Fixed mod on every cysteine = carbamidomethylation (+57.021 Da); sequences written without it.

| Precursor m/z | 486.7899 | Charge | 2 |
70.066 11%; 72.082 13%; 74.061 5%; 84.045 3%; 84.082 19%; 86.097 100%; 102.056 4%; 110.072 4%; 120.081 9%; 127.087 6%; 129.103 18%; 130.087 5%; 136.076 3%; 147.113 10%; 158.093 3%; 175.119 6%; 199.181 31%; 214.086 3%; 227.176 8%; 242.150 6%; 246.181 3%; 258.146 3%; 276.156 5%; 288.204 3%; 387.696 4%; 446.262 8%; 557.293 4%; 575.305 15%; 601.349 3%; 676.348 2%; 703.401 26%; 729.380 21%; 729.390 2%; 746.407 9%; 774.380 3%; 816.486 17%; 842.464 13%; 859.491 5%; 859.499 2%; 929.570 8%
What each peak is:
- imm E-H2O, 84.045
- imm K-NH3, 84.082
- imm L/I, 86.097
- imm E, 102.056
- y1-H2O+, 129.103
- y1-NH3+, 130.087
- y1+, 147.113
- a2+, 199.181
- b2+, 227.176
- y2-H2O+, 258.146
- y2+, 276.156
- y4+, 446.262
- y5-H2O+, 557.293
- y5+, 575.305
- y6-NH3+, 729.380
- y6+, 746.407
- y7-NH3+, 842.464
- y7+, 859.491
First choice: ILK(+43.01)EGIEK - fairly confident, 90%
PTMs: carbamylation on K3
Theoretical neutral mass: 971.5651 Da
Explained intensity: 66%
Measured neutral mass: 971.565 Da
Order not shown by the fragments: G5-I6

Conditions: The specimen is from Enterobacter cloacae. Sample details: strain: ATCC 23355; material: cell lysate; extract: streptavidin enrichment of click-labelled proteins. Protease for the digest: trypsin. Measurements were performed with Q Exactive Plus as the instrument. Multiply charged fragments may be listed at their singly charged m/z, since the data were charge-deconvoluted.